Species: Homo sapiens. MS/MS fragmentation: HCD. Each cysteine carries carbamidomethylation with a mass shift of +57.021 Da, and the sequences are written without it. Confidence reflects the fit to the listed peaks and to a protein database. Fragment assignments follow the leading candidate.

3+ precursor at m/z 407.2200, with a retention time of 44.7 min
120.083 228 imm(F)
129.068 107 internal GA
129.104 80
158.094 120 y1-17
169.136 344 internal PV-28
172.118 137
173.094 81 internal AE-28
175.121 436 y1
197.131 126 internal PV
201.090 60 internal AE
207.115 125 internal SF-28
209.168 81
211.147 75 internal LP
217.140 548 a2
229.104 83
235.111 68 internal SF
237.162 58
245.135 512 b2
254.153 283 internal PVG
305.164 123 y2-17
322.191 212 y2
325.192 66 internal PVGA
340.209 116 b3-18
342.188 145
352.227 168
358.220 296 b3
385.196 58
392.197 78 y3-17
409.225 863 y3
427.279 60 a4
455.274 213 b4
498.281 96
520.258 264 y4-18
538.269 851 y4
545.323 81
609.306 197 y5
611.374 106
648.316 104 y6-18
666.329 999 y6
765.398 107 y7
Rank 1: MILPVGAESFR - 0.90
PTMs: none
Elemental formula: C55H90N14O15S
Mass error: -4.0 ppm
Matched intensity: 88%
Protein match: Gamma-enolase (ENO2, P09104)
Protein positions: 169-179
Taxon: Homo sapiens